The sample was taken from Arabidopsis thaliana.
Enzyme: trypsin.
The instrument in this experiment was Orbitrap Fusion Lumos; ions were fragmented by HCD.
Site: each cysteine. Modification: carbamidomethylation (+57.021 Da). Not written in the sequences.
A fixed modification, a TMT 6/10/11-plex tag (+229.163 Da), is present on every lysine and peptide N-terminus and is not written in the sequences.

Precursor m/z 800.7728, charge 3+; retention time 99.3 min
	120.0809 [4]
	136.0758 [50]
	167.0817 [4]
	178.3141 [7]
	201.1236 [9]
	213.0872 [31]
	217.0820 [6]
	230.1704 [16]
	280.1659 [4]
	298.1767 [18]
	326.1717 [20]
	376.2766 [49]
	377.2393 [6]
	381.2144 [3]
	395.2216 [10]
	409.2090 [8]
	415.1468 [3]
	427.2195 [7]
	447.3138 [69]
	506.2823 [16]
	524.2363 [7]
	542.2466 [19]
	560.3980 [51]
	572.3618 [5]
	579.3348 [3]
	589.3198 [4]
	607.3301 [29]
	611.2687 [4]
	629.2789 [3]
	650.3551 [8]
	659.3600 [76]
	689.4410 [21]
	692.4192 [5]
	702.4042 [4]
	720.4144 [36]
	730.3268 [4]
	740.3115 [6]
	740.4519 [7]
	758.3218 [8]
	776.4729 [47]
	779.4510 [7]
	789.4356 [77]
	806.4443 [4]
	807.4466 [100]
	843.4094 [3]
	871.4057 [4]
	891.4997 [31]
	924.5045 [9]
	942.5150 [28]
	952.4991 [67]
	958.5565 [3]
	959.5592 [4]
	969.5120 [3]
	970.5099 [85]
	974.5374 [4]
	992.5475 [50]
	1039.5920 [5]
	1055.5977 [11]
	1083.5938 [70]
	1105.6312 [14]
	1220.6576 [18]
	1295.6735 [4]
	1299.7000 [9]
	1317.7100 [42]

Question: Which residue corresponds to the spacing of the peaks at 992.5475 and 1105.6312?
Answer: Difference 113.0837, in line with leucine or isoleucine (L/I) (residue mass 113.0841).

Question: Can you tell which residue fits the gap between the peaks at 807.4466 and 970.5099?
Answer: Taking the difference yields 163.0633, in agreement with tyrosine (Y), residue mass 163.0633.

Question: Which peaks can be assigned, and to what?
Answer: 807.45 -> b5+, 970.51 -> b6+, 789.44 -> b5-H2O+, 659.36 -> y10++, 1083.59 -> b7+, 447.31 -> y2+, 952.50 -> b6-H2O+, 560.40 -> y3+, 136.08 -> imm. Y, 992.55 -> y7+, 376.28 -> y1+, 776.47 -> y5+, 1317.71 -> y10+, 720.41 -> b4+, 213.09 -> internal PD, 891.50 -> y6+, 607.33 -> b3+, 942.52 -> a6+, 689.44 -> y4+, 326.17 -> internal LPD, 542.25 -> internal PDLTD, 1220.66 -> y9+, 506.28 -> b2+, 230.17 -> cleaved tag, 1105.63 -> y8+, 1055.60 -> a7+, 1299.70 -> y10-H2O+, 201.12 -> internal LS, 650.36 -> y10-H2O++, 427.22 -> internal PDLT, 779.45 -> a5+, 217.08 -> internal TD, 377.24 -> b1+, 692.42 -> a4+, 120.08 -> imm. F, 974.54 -> y7-H2O+, 702.40 -> b4-H2O+, 589.32 -> b3-H2O+, 1295.67 -> b9+, 629.28 -> internal PDLTDS, 579.33 -> a3+

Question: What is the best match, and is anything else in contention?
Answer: FETLSYLPDLTDSELAK
Estimated confidence: near certain, 99%

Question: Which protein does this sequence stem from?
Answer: Ribulose bisphosphate carboxylase small subunit 1A, chloroplastic (RBCS-1A, P10795), residues 67 to 83; it is shared, with other genes numbering 1.

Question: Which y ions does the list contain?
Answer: y1, y2, y3, y4, y5, y6, y7, y8, y9 and y10.

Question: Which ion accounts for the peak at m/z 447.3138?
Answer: Assignment for m/z 447.3138: y2+, i.e. the last 2 residues (AK), charge 1+.

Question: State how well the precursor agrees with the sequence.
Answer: The calculated m/z is 800.7699, so the error is +3.7 ppm.